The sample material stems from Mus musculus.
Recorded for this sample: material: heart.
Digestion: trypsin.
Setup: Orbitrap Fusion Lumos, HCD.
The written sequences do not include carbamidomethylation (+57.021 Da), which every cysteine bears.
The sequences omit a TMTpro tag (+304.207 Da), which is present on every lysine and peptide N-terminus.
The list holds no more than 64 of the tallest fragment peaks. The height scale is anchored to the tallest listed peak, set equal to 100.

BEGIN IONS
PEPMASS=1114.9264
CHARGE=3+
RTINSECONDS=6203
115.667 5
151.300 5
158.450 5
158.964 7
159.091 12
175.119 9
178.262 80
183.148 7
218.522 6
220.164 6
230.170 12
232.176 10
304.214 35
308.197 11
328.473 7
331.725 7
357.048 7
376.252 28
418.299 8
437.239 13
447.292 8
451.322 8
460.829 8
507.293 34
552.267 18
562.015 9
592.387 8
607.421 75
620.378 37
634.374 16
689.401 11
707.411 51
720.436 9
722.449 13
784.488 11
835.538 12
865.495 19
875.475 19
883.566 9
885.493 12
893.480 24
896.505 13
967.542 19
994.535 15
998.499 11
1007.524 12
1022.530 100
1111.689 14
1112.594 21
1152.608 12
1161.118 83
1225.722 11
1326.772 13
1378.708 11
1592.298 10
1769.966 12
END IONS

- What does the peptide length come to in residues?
  It contains 24 residues.

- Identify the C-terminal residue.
  R, arginine.

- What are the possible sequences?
  AMLSWEPPLEDGGSEITNYIIDKR (confidence 0.99)

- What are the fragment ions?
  {"175.119": "y1 +R", "607.421": "y2 +K", "304.214": "y2²⁺", "722.449": "y3 +D", "835.538": "y4 +I", "1111.689": "y6 +YI", "1225.722": "y7 +N", "1326.772": "y8 +T", "720.436": "y9²⁺ +I", "1769.966": "y13", "885.493": "y13²⁺", "1007.524": "y15²⁺ +ED", "1112.594": "y17²⁺ +PL", "1161.118": "y18²⁺ +P", "376.252": "b1 +A", "507.293": "b2 +M", "620.378": "b3 +L", "707.411": "b4 +S", "893.480": "b5 +W", "1022.530": "b6 +E", "1152.608": "y18-NH3²⁺", "689.401": "b4-H2O", "875.475": "b5-H2O", "592.387": "a3", "865.495": "a5", "994.535": "a6", "308.197": "internal PPL", "437.239": "internal EPPL", "552.267": "internal PPLED", "159.091": "immonium W"}

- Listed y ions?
  y1, y2, y3, y4, y6, y7, y8, y9, y13, y15, y17 and y18.

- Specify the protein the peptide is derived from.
  Titin (Ttn, A2ASS6), residues 21194 to 21217.

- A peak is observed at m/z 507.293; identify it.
  For m/z 507.293, the assignment is b2: the first 2 residues (AM), charge 1+.

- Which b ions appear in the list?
  b1, b2, b3, b4, b5 and b6.